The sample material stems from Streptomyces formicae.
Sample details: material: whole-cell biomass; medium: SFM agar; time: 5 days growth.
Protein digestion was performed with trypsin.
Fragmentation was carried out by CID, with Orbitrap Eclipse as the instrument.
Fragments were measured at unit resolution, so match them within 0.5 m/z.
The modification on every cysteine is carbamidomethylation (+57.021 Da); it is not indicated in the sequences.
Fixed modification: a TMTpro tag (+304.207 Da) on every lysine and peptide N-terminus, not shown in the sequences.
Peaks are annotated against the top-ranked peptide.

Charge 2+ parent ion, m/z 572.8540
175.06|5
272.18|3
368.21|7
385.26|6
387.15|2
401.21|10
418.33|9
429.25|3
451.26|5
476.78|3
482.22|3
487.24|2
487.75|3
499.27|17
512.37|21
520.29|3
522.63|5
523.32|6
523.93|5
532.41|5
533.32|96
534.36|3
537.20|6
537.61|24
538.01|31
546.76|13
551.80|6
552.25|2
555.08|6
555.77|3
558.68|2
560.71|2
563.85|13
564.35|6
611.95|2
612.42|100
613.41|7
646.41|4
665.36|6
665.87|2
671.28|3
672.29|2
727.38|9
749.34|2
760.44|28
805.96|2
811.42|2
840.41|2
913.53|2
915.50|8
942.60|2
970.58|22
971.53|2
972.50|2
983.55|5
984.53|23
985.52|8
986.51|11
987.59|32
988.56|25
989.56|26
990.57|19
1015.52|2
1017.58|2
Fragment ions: 175.06 -> y1, 385.26 -> y3, 499.27 -> y4, 612.42 -> y5, 727.38 -> y6, 418.33 -> b1, 533.32 -> b2, 646.41 -> b3, 760.44 -> b4, 970.58 -> b6, 368.21 -> y3-NH3, 482.22 -> y4-NH3, 840.41 -> b5-NH3, 942.60 -> a6, 563.85 -> prec-H2O^2, 534.36 -> b2 iso1, 613.41 -> y5 iso1, 971.53 -> b6 iso1
Plausible peptides:
  IDINPLR (0.99)
PTMs: only the fixed ones
Elemental formula: C45[13C]7H90N12[15N]2O14
Cleavages seen: 5 of 6
Species: Streptomyces formicae